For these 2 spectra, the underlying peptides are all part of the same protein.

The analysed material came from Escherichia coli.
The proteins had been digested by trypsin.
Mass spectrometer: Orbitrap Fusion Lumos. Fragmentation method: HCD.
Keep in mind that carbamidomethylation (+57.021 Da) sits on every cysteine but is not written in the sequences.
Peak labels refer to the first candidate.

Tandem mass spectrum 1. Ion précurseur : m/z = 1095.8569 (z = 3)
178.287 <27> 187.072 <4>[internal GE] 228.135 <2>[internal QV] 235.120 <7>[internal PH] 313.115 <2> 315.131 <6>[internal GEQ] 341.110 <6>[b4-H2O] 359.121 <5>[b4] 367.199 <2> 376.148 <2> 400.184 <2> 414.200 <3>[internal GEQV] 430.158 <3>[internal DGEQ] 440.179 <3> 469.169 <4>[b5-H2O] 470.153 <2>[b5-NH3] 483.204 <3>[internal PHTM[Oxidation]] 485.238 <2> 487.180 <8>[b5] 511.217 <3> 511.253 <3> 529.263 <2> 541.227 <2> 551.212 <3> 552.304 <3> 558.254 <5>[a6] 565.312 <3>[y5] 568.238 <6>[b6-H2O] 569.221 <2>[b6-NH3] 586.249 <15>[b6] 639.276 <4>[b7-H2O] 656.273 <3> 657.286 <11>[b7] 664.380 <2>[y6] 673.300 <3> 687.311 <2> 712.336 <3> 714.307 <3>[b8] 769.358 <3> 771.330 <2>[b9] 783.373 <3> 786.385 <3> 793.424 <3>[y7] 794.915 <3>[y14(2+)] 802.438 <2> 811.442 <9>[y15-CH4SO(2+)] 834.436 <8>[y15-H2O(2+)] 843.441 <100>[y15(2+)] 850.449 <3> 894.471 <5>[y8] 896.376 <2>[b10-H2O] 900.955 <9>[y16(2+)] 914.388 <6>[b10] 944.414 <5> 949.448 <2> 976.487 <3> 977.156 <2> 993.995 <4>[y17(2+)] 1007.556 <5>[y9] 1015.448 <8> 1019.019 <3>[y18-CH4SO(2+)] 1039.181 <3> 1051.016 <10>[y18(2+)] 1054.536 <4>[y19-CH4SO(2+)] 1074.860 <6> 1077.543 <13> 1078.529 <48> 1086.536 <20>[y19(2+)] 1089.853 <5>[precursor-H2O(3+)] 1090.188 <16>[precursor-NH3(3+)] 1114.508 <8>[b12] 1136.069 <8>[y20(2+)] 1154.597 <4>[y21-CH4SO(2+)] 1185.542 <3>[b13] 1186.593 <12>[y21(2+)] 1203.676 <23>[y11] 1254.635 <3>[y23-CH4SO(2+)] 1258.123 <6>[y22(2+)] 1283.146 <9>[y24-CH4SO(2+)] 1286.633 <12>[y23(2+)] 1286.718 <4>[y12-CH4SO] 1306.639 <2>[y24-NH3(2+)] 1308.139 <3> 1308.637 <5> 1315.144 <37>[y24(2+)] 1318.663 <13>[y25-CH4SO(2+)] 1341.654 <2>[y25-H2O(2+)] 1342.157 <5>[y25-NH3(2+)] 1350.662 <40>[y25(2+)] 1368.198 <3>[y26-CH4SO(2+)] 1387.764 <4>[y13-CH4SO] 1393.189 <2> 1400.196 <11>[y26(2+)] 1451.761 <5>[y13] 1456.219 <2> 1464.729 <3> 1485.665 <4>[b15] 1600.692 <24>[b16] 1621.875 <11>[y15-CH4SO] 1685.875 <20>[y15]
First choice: GDGEQVAGGE[Methyl]TVANWDPHTM[Oxidation]PVITEVSGFVR
Match confidence: very likely, 90%

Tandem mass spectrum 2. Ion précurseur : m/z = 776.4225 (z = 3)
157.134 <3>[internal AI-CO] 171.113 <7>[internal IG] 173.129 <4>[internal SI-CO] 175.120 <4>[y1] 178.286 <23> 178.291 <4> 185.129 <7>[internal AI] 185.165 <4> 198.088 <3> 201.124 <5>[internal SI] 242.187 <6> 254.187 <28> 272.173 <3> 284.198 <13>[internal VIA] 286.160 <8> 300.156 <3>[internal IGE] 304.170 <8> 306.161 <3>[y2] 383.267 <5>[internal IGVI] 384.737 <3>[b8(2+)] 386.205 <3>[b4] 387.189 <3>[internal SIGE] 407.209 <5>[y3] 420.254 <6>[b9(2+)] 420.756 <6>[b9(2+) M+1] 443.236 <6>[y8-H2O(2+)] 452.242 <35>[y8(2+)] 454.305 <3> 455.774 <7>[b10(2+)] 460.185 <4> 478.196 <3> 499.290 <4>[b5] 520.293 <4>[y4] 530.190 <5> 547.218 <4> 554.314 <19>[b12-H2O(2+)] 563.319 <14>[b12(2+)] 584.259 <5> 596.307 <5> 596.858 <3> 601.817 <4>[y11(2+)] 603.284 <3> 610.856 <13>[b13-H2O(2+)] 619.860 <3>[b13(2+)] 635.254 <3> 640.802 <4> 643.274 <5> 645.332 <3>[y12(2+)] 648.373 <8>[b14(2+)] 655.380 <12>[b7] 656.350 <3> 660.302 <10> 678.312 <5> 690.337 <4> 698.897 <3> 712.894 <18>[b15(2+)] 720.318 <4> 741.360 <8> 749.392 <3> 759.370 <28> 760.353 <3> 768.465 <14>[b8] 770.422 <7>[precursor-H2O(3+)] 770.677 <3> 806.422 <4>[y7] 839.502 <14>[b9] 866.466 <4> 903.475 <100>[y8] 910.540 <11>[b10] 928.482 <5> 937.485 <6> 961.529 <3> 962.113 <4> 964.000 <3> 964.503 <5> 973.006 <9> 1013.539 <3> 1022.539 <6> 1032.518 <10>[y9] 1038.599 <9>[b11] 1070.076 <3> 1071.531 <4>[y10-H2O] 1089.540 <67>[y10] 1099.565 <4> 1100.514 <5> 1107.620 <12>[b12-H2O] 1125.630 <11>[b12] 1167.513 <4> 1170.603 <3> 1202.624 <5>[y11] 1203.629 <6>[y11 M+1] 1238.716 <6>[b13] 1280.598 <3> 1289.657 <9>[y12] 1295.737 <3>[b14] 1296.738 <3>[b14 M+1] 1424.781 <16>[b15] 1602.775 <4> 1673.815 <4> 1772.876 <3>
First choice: KGEAIGVIAAQSIGEPGTQLTMR
Match confidence: near certain, 99%

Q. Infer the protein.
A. DNA-directed RNA polymerase subunit beta' (rpoC, P0A8T8).

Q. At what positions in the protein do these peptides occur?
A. KGEAIGVIAAQSIGEPGTQLTMR (911-933), GDGEQVAGGETVANWDPHTMPVITEVSGFVR (1006-1036).

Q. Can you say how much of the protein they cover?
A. Out of 1407 residues, 54; that is 4%.